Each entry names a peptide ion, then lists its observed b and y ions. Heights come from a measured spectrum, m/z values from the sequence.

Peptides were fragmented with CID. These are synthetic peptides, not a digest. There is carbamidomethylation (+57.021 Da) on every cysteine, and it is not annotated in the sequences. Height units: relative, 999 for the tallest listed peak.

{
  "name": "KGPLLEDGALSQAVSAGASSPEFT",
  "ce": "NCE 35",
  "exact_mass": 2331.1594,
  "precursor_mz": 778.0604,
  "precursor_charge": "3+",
  "peaks": [[876.960, 999, "b19 2+"], [1033.524, 690, "b22 2+"], [1107.058, 541, "b23 2+"], [738.330, 467, "y7"], [920.476, 447, "b20 2+"], [833.444, 390, "b18 2+"], [690.380, 342, "b14 2+"], [733.896, 272, "b15 2+"], [580.261, 267, "y5"], [640.846, 229, "b13 2+"], [493.229, 185, "y4"], [994.557, 185, "b10"], [797.925, 164, "b17 2+"], [795.352, 161, "y8"], [953.421, 142, "y10"], [866.389, 95, "y9"], [769.415, 87, "b16 2+"], [667.293, 71, "y6"], [753.414, 56, "b7"], [1052.490, 46, "y11"], [1251.585, 45, "y13"], [605.327, 43, "b12 2+"], [881.473, 41, "b9"], [267.134, 27, "y2"], [638.387, 26, "b6"], [1081.589, 25, "b11"], [497.782, 23, "b10 2+"], [1338.617, 20, "y14"], [1123.527, 20, "y12"], [541.298, 19, "b11 2+"], [509.345, 18, "b5"], [810.436, 18, "b8"], [1280.684, 10, "b13"], [1209.647, 9, "b12"], [441.240, 9, "b9 2+"], [396.177, 8, "y3"], [396.261, 8, "b4"], [1379.753, 6, "b14"], [1537.822, 4, "b16"], [255.176, 2, "b5 2+"], [283.176, 1, "b3"], [1466.785, 1, "b15"], [1451.701, 1, "y15"], [1665.881, 1, "b18"], [377.211, 1, "b7 2+"], [1594.844, 1, "b17"], [1752.913, 1, "b19"], [1839.945, 1, "b20"]]
}

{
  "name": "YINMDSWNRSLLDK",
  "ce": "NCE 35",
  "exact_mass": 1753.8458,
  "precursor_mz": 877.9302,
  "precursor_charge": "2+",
  "peaks": [[1118.595, 999, "y9"], [739.856, 709, "y12 2+"], [1493.721, 670, "b12"], [1608.748, 581, "b13"], [1380.636, 445, "b11"], [845.484, 394, "y7"], [731.441, 344, "y6"], [1233.622, 324, "y10"], [1180.520, 270, "b9"], [1478.706, 239, "y12"], [391.198, 229, "b3"], [559.801, 229, "y9 2+"], [637.265, 196, "b5"], [796.398, 186, "y13 2+"], [575.340, 184, "y5"], [375.224, 178, "y3"], [1031.563, 149, "y8"], [682.835, 140, "y11 2+"], [1364.663, 122, "y11"], [1267.552, 117, "b10"], [747.364, 114, "b12 2+"], [804.877, 104, "b13 2+"], [277.155, 92, "b2"], [488.308, 92, "y4"], [262.140, 89, "y2"], [617.315, 80, "y10 2+"], [724.297, 70, "b6"], [690.822, 69, "b11 2+"], [634.280, 48, "b10 2+"], [522.238, 47, "b4"], [590.764, 45, "b9 2+"], [516.285, 38, "y8 2+"], [1591.790, 31, "y13"], [910.376, 19, "b7"], [1024.419, 16, "b8"], [423.246, 6, "y7 2+"]]
}

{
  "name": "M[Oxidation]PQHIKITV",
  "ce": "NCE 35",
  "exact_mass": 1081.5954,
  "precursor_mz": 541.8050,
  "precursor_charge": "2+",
  "peaks": [[483.266, 999, "b8 2+"], [510.213, 605, "b4"], [432.742, 294, "b7 2+"], [460.313, 172, "y4"], [219.134, 157, "y2"], [864.476, 139, "b7"], [623.297, 134, "b5"], [751.392, 117, "b6"], [710.456, 114, "y6"], [376.200, 81, "b6 2+"], [419.761, 81, "y7 2+"], [468.287, 70, "y8 2+"], [573.397, 68, "y5"], [373.154, 58, "b3"], [332.218, 45, "y3"], [245.095, 28, "b2"], [838.515, 28, "y7"], [312.152, 21, "b5 2+"], [965.524, 16, "b8"], [935.567, 10, "y8"], [287.202, 5, "y5 2+"]]
}

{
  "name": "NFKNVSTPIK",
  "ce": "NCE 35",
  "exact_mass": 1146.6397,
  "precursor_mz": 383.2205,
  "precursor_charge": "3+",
  "peaks": [[458.297, 999, "y4"], [357.250, 975, "y3"], [345.682, 859, "b6 2+"], [443.771, 711, "y8 2+"], [545.329, 505, "y5"], [517.306, 302, "y9 2+"], [322.703, 244, "y6 2+"], [262.119, 218, "b2"], [302.166, 192, "b5 2+"], [603.325, 159, "b5"], [179.128, 122, "y3 2+"], [504.257, 120, "b4"], [229.652, 95, "y4 2+"], [396.206, 93, "b7 2+"], [273.168, 78, "y5 2+"], [147.113, 46, "y1"], [501.274, 43, "b9 2+"], [690.357, 34, "b6"], [791.405, 20, "b7"], [390.214, 20, "b3"], [260.197, 15, "y2"], [758.441, 13, "y7"], [644.398, 12, "y6"], [252.632, 7, "b4 2+"], [195.610, 4, "b3 2+"], [888.457, 1, "b8"]]
}

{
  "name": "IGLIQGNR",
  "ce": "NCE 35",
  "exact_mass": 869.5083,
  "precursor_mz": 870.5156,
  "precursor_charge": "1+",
  "peaks": [[696.404, 999, "b7"], [525.340, 938, "b5"], [397.281, 838, "b4"], [757.432, 807, "y7"], [474.242, 799, "y4"], [587.326, 743, "y5"], [700.410, 738, "y6"], [284.197, 736, "b3"], [346.183, 445, "y3"], [582.361, 342, "b6"], [289.162, 125, "y2"]]
}

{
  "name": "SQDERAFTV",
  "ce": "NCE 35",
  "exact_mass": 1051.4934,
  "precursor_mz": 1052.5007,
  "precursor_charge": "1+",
  "peaks": [[722.383, 999, "y6"], [593.341, 135, "y5"], [616.269, 72, "b5"], [837.410, 49, "y7"], [935.422, 46, "b8"], [834.374, 32, "b7"], [687.306, 32, "b6"], [460.167, 13, "b4"], [331.125, 6, "b3"], [965.469, 6, "y8"], [437.239, 2, "y4"], [366.202, 1, "y3"]]
}

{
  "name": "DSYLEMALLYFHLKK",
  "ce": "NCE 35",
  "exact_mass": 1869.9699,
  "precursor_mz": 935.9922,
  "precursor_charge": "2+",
  "peaks": [[835.482, 999, "y6"], [1263.728, 542, "y10"], [1132.688, 409, "y9"], [1061.651, 407, "y8"], [878.479, 373, "y14 2+"], [810.334, 347, "b7"], [753.431, 339, "y12 2+"], [948.567, 320, "y7"], [672.419, 311, "y5"], [1392.771, 269, "y11"], [798.892, 266, "b13 2+"], [923.418, 258, "b8"], [739.297, 227, "b6"], [696.889, 205, "y11 2+"], [862.939, 202, "b14 2+"], [525.351, 195, "y4"], [1199.565, 188, "b10"], [1596.777, 185, "b13"], [1036.502, 177, "b9"], [742.350, 169, "b12 2+"], [1724.872, 121, "b14"], [1483.693, 116, "b12"], [1346.634, 115, "b11"], [608.256, 115, "b5"], [366.130, 90, "b3"], [1505.855, 90, "y12"], [388.292, 89, "y3"], [479.214, 66, "b4"], [275.208, 43, "y2"], [531.329, 22, "y8 2+"], [1668.918, 15, "y13"]]
}

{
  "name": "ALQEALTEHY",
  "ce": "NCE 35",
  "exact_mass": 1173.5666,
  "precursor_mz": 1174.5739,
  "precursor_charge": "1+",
  "peaks": [[993.500, 999, "b9"], [549.230, 248, "y4"], [733.352, 238, "y6"], [856.441, 162, "b8"], [662.314, 152, "y5"], [626.351, 130, "b6"], [862.394, 124, "y7"], [727.398, 103, "b7"], [513.267, 69, "b5"], [990.453, 50, "y8"], [442.230, 50, "b4"], [448.183, 43, "y3"], [1103.537, 17, "y9"]]
}

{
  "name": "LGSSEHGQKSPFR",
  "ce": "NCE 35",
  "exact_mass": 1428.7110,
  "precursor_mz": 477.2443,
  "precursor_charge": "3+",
  "peaks": [[658.821, 999, "y12 2+"], [630.310, 681, "y11 2+"], [506.246, 120, "b10 2+"], [506.272, 120, "y4"], [586.794, 110, "y10 2+"], [419.240, 97, "y3"], [410.227, 53, "y7 2+"], [171.113, 50, "b2"], [543.278, 44, "y9 2+"], [462.730, 36, "b9 2+"], [634.367, 22, "y5"], [317.687, 17, "y5 2+"], [611.278, 16, "b6"], [253.640, 16, "y4 2+"], [628.307, 15, "b12 2+"], [796.358, 14, "b8"], [258.145, 13, "b3"], [210.124, 13, "y3 2+"], [478.757, 10, "y8 2+"], [819.447, 10, "y7"], [175.119, 8, "y1"], [762.426, 7, "y6"], [668.300, 5, "b7"], [322.187, 5, "y2"], [381.716, 5, "y6 2+"], [924.453, 4, "b9"], [345.177, 4, "b4"], [306.143, 3, "b6 2+"], [956.506, 1, "y8"], [1085.549, 1, "y9"], [1108.538, 1, "b11"]]
}